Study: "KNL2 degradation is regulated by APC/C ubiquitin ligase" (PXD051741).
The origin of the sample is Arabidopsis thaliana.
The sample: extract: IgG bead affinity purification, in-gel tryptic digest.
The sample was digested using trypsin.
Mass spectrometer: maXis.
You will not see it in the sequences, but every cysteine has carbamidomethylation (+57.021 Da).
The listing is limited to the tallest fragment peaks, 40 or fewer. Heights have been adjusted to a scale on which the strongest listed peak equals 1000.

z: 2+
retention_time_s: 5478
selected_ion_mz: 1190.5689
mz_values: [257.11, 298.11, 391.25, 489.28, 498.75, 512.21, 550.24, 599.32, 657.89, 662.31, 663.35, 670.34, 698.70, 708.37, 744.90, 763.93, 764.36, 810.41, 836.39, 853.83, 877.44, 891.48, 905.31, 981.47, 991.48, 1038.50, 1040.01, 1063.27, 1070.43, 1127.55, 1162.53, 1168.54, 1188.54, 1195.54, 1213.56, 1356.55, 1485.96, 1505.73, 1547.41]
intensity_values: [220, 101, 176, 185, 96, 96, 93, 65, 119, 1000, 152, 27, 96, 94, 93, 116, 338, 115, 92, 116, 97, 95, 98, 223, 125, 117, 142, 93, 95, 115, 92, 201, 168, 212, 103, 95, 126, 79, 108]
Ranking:
1. ASFLPFFDELSSYLTPM(ox)WGR [90%]
Mods: oxidation on M17 | Monoisotopic mass: 2379.1246 Da | Intensity explained: 31% | Neutral mass: 2379.123 Da
Peak identities:
- 662.31: y5
- 981.47: y16++
- 1195.54: y10-H2O
- 663.35: b6
- 810.41: b7
- 1213.56: y10